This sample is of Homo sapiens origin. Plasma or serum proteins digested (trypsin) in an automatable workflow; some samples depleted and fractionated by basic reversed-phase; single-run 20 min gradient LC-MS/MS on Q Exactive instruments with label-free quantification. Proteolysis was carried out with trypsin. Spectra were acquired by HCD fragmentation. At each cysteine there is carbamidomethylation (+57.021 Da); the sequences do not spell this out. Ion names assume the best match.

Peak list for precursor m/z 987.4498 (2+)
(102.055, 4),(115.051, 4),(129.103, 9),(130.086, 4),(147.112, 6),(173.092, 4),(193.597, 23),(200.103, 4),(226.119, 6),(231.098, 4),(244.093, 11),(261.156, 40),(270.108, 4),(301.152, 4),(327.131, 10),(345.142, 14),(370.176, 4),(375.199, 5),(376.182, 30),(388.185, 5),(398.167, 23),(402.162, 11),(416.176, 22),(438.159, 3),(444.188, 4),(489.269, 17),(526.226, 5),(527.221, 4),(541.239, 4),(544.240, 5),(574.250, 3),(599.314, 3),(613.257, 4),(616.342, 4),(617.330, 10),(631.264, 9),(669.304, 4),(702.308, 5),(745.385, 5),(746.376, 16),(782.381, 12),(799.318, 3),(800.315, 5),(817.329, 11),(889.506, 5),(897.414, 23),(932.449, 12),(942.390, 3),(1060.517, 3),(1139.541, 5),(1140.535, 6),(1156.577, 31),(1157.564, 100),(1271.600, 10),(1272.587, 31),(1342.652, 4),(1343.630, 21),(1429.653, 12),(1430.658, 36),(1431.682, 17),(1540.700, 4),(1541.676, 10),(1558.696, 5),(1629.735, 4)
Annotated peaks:
147.112  y1+
261.156  y2+
376.182  y3+
489.269  y4+
617.330  y5+
746.376  y6+
932.449  y7+
1060.517  y8+
1157.564  y9+
1272.587  y10+
1343.630  y11+
1430.658  y12+
1558.696  y13+
1629.735  y14+
115.051  b2+
244.093  b3+
345.142  b4+
416.176  b5+
544.240  b6+
631.264  b7+
702.308  b8+
817.329  b9+
129.103  y1-H2O+
130.086  y1-NH3+
1139.541  y9-H2O+
1140.535  y9-NH3+
1540.700  y13-H2O+
1541.676  y13-NH3+
327.131  b4-H2O+
398.167  b5-H2O+
526.226  b6-H2O+
613.257  b7-H2O+
799.318  b9-H2O+
800.315  b9-NH3+
388.185  a5+
173.092  internal TA
200.103  internal AQ
226.119  internal PQ
231.098  internal ET
301.152  internal TAQ
402.162  internal QSAD
444.188  internal QWE
541.239  internal PQWE
669.304  internal PQWEQ
782.381  internal PQWEQL
102.055  imm(E)
Likeliest peptide: GGETAQSADPQWEQLN(deam)NK
P(correct): 95%
Mods: deamidation on N16; Chemical formula: C82H124N24O33; Monoisotopic mass: 1972.8763 Da; Precursor mass error: +4.4 ppm; Matched intensity: 78%; Protein's organism: Homo sapiens